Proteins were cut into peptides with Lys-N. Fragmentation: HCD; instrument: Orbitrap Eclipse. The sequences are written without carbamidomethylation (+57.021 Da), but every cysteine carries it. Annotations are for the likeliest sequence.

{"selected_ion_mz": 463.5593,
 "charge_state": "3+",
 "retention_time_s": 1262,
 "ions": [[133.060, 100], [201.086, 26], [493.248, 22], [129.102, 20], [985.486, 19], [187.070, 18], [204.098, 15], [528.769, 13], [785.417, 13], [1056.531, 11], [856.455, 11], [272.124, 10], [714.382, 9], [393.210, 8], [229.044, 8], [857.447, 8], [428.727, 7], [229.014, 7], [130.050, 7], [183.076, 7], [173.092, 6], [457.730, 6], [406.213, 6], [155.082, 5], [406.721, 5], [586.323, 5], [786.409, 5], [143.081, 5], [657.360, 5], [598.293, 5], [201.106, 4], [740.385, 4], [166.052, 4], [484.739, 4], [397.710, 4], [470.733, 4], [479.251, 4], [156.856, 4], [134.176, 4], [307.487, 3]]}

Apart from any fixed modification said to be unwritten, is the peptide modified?
None to report.

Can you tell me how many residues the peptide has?
Residue count: 13.

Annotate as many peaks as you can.
b2 2+ = 129.102, y1 = 133.060, int(AA) = 143.081, int(AE-CO) = 173.092, int(AE-H2O) = 183.076, y2-NH3 = 187.070, int(AE) = 201.086, y2 = 204.098, int(AAE) = 272.124, b7 2+ = 393.210, b8 2+ = 428.727, b9-NH3 2+ = 484.739, b9 2+ = 493.248, b10 2+ = 528.769, b5 = 586.323, b6 = 714.382, b7 = 785.417, b8 = 856.455, b9 = 985.486, b10 = 1056.531

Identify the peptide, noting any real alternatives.
KKDDVQAAEAEAN (99%)

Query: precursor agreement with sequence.
The calculated m/z equals 463.5599; accordingly, the error equals -1.3 ppm.

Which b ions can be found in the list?
b2, b5, b6, b7, b8, b9 and b10.

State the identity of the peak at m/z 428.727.
The peak at m/z 428.727 comes from b8 2+, that is, the first 8 residues (KKDDVQAA), charge 2+.

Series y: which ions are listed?
y1 and y2.